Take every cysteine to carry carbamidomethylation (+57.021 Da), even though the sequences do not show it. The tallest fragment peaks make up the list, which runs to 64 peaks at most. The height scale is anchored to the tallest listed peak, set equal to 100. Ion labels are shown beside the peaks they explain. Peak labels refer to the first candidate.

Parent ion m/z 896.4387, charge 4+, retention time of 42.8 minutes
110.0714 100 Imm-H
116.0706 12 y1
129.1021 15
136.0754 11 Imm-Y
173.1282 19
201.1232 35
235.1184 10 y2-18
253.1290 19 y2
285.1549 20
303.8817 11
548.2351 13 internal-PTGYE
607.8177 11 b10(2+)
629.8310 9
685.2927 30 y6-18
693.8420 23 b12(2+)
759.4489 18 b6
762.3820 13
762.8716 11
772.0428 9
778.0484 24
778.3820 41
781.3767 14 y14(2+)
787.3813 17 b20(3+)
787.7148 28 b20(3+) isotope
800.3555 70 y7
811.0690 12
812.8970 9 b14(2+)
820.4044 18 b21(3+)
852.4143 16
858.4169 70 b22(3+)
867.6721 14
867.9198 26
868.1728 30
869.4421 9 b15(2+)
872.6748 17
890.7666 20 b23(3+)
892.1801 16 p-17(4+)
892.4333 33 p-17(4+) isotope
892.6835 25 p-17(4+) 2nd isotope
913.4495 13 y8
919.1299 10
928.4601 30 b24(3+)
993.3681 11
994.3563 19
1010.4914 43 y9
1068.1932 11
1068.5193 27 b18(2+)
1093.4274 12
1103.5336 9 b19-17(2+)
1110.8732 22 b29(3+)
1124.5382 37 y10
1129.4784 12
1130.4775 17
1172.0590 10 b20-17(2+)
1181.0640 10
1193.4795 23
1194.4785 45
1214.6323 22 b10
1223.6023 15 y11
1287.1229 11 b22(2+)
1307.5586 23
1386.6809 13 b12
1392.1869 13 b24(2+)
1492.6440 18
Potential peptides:
1. IRTKPYPWGDGN(deam)HTLFHNSHVNPLPTGYEHP [fairly high]
Modified residues: deamidation on N12 | Share of listed intensity explained: 61% | Protein match: Cytochrome c oxidase subunit 6A2, mitochondrial (COX6A2, Q02221) | Residues: 67-97 | Protein's organism: Homo sapiens | Measured neutral mass: 3581.726 Da

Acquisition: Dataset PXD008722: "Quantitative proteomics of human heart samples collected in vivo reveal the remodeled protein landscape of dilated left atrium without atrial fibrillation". Species sampled: Homo sapiens. Sample details: material: right atrium biopsy; clinical group: mitral valve regurgitation; fraction: 4. Enzyme: trypsin. Spectra were recorded on Q Exactive using HCD fragmentation.